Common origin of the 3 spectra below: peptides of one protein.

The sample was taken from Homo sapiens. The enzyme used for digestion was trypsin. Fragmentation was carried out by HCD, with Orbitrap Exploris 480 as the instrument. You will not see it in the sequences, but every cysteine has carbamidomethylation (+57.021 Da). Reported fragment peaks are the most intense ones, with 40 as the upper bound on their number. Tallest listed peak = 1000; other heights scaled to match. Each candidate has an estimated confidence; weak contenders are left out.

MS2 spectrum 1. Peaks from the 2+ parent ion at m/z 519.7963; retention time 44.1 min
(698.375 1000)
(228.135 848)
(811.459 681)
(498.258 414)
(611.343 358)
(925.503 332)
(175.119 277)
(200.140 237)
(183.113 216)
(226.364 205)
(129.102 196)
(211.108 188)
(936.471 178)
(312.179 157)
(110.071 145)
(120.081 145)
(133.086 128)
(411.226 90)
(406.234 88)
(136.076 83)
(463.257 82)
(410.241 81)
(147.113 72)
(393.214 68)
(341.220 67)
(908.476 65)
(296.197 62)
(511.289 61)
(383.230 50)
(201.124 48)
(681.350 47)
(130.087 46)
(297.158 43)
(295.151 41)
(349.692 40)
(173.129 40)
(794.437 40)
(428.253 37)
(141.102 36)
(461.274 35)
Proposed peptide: LNLSIWHR
Chance of being right: 99%
Could also be: none
Ions assigned: 698.375 -> y_5 | 228.135 -> b_2 | 811.459 -> y_6 | 498.258 -> y_3 | 611.343 -> y_4 | 925.503 -> y_7 | 175.119 -> y_1 | 200.140 -> a_2 | 183.113 -> internal LS-H2O | 211.108 -> b_2-NH3 | 312.179 -> y_2 | 110.071 -> immonium H | 411.226 -> b_4-NH3 | 406.234 -> y_6 2+ | 463.257 -> y_7 2+ | 410.241 -> b_4-H2O | 341.220 -> b_3 | 908.476 -> y_7-NH3 | 511.289 -> precursor-NH3 2+ | 201.124 -> internal LS | 681.350 -> y_5-NH3 | 295.151 -> y_2-NH3 | 349.692 -> y_5 2+ | 173.129 -> internal LS-CO | 794.437 -> y_6-NH3 | 428.253 -> b_4

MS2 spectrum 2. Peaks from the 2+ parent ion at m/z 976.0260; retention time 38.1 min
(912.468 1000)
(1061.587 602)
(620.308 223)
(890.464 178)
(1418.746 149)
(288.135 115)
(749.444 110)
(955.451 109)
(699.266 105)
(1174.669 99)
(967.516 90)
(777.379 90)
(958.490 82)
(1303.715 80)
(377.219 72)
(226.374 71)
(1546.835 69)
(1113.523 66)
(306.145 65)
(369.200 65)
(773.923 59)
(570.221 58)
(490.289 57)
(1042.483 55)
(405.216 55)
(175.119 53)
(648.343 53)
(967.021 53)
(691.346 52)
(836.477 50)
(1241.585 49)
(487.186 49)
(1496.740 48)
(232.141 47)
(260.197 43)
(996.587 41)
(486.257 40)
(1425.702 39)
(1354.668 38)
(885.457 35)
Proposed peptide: FSAVKDELPQSPGLIHGR
Chance of being right: 99%
Could also be: none
Ions assigned: 1061.587 -> y_10 | 890.464 -> b_8 | 1418.746 -> y_13 | 288.135 -> b_3-H2O | 749.444 -> y_7 | 1174.669 -> y_11 | 967.516 -> precursor-NH3 2+ | 777.379 -> b_7 | 1303.715 -> y_12 | 377.219 -> a_4 | 1546.835 -> y_14 | 306.145 -> b_3 | 369.200 -> y_3 | 773.923 -> y_14 2+ | 405.216 -> b_4 | 175.119 -> y_1 | 648.343 -> b_6 | 967.021 -> precursor-H2O 2+ | 836.477 -> y_8 | 232.141 -> y_2 | 486.257 -> internal KDEL

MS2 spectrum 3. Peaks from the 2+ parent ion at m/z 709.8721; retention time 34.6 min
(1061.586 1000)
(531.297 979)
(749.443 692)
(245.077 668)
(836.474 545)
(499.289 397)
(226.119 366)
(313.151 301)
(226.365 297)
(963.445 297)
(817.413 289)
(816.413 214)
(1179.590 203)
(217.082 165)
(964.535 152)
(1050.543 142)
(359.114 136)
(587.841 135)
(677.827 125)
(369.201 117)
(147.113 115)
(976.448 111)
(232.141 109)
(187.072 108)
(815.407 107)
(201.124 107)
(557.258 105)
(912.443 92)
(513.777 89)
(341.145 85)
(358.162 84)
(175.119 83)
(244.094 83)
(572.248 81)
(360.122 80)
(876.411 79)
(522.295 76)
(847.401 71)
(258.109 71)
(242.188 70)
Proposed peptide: DELPQSPGLIHGR
Chance of being right: 99%
Could also be: none
Ions assigned: 1061.586 -> y_10 | 531.297 -> y_10 2+ | 749.443 -> y_7 | 245.077 -> b_2 | 836.474 -> y_8 | 226.119 -> internal PQ | 313.151 -> internal PQS | 217.082 -> a_2 | 964.535 -> y_9 | 1050.543 -> b_10 | 587.841 -> y_11 2+ | 369.201 -> y_3 | 232.141 -> y_2 | 358.162 -> b_3 | 175.119 -> y_1 | 522.295 -> y_10-H2O 2+
Looks chimeric with: GEATVSFDDPPSAK/2 at m/z 710.83, with 147.113 -> y_1 | 187.072 -> b_2 | 258.109 -> b_3 | 499.289 -> y_5 | 876.411 -> y_8 | 963.445 -> y_9

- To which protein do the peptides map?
  Synaptotagmin-like protein 2 (SYTL2, Q9HCH5).

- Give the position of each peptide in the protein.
  FSAVKDELPQSPGLIHGR (334-351), DELPQSPGLIHGR (339-351), LNLSIWHR (714-721).

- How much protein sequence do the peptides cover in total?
  3% (26 of 934 residues).